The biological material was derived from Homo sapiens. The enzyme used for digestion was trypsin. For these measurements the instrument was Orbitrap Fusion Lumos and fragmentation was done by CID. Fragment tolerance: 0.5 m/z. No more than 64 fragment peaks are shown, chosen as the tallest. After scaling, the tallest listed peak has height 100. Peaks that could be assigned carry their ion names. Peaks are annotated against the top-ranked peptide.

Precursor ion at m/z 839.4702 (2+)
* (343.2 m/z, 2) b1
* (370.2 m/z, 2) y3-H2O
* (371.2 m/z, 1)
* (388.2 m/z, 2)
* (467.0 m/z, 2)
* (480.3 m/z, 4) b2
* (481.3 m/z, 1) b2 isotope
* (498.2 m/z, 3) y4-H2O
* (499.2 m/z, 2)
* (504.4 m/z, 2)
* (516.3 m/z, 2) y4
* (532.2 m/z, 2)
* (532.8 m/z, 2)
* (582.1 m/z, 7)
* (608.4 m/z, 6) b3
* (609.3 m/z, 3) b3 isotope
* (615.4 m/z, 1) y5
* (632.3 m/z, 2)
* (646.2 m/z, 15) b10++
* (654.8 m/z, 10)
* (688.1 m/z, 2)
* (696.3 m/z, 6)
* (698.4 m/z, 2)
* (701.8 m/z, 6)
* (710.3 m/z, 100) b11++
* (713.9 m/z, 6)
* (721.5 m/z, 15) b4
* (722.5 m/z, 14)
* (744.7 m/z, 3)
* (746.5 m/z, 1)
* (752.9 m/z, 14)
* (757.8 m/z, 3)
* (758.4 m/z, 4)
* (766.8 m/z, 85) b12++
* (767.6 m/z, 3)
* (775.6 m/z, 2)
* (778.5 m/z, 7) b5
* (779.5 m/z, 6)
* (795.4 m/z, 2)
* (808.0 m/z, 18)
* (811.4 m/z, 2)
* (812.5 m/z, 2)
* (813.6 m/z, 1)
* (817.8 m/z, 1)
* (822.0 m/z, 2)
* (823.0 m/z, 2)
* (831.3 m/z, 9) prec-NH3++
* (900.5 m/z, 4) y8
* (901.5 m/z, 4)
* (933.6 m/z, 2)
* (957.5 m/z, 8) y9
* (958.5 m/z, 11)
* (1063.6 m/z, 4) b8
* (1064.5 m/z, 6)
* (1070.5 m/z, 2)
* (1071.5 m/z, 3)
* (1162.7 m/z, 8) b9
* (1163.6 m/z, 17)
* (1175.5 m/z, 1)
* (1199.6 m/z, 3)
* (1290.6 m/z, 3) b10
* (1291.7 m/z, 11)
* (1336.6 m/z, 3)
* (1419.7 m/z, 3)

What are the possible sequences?
[TMT6plex]-IHQIGPGMVQQIQ
Conf.: high, 99%

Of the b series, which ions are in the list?
b1, b2, b3, b4, b5, b8, b9, b10, b11 and b12.